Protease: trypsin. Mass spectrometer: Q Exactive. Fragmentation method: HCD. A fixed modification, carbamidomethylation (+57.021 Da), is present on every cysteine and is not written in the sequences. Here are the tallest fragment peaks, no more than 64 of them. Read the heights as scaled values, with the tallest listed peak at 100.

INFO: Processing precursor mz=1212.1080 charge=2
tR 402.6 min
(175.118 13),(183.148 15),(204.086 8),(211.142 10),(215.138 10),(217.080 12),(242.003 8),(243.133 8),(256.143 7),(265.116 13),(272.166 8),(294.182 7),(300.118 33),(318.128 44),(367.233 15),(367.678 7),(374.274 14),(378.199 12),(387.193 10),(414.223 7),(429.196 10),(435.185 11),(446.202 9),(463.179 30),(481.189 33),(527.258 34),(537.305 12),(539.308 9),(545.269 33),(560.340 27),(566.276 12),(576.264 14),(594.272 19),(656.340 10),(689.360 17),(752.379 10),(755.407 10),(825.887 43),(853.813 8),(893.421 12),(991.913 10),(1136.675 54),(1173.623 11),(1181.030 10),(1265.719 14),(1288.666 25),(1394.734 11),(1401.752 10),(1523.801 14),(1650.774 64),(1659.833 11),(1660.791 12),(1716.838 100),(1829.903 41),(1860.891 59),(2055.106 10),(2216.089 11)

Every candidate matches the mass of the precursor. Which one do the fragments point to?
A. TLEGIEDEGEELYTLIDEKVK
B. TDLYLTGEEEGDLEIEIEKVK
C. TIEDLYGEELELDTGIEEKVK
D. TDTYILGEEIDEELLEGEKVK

D, i.e. TDTYILGEEIDEELLEGEKVK. The b and y ion matches total 2 for A, 6 for B, 2 for C and 13 for D.

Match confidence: 99%
Fragment matches:
215.14: internal-EI-CO
217.08: b(2)
243.13: internal-EI
265.12: internal-TY
300.12: b(3)-H2O
318.13: b(3)
374.27: y(3)
378.20: internal-TYI
429.20: internal-LGEE
463.18: b(4)-H2O
481.19: b(4)
560.34: y(5)
566.28: a(5)
576.26: b(5)-H2O
594.27: b(5)
689.36: b(6)-H2O
893.42: b(8)
1173.62: y(10)
1288.67: y(11)
1401.75: y(12)
1659.83: y(14)
1716.84: y(15)
1829.90: y(16)